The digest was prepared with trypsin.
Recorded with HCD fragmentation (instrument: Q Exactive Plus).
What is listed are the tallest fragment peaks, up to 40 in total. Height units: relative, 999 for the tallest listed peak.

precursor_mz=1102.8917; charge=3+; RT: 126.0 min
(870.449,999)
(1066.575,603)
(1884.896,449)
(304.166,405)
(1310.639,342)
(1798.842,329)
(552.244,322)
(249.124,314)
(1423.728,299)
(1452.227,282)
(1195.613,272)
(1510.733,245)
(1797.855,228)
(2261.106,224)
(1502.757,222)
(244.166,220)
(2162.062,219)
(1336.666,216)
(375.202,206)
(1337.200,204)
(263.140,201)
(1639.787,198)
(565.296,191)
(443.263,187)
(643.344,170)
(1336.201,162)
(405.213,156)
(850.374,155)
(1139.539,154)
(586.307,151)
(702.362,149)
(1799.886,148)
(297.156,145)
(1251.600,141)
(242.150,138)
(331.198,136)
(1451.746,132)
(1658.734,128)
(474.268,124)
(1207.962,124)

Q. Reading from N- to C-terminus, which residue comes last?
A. Lysine (K)

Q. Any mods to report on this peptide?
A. No, none.

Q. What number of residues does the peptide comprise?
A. Peptide length = 32 residues.

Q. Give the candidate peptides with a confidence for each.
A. GVFTGSSGLQIVYLSGTESLDEPVPAHSFSPK (99%)

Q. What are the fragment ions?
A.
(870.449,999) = y8
(1066.575,603) = y10
(1884.896,449) = y18
(304.166,405) = b3
(1310.639,342) = y12
(1798.842,329) = none
(552.244,322) = none
(249.124,314) = internal-FT
(1423.728,299) = y13
(1452.227,282) = none
(1195.613,272) = y11
(1510.733,245) = y14
(1797.855,228) = y17
(2261.106,224) = none
(1502.757,222) = none
(244.166,220) = y2
(2162.062,219) = none
(1336.666,216) = none
(375.202,206) = none
(1337.200,204) = none
(263.140,201) = internal-VY
(1639.787,198) = y15
(565.296,191) = y5
(443.263,187) = none
(643.344,170) = none
(1336.201,162) = y25^2
(405.213,156) = b4
(850.374,155) = none
(1139.539,154) = none
(586.307,151) = none
(702.362,149) = y6
(1799.886,148) = none
(297.156,145) = none
(1251.600,141) = none
(242.150,138) = internal-LQ
(331.198,136) = y3
(1451.746,132) = y28^2
(1658.734,128) = none
(474.268,124) = none
(1207.962,124) = none

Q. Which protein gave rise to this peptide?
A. CWF19-like protein 1 (Cwf19l1, Q8CI33), residues 100 to 131.

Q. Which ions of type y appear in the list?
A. y2, y3, y5, y6, y8, y10, y11, y12, y13, y14, y15, y17, y18, y25 and y28.

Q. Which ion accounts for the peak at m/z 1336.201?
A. The ion y25^2 accounts for m/z 1336.201: the last 25 residues (GLQIVYLSGTESLDEPVPAHSFSPK), charge 2+.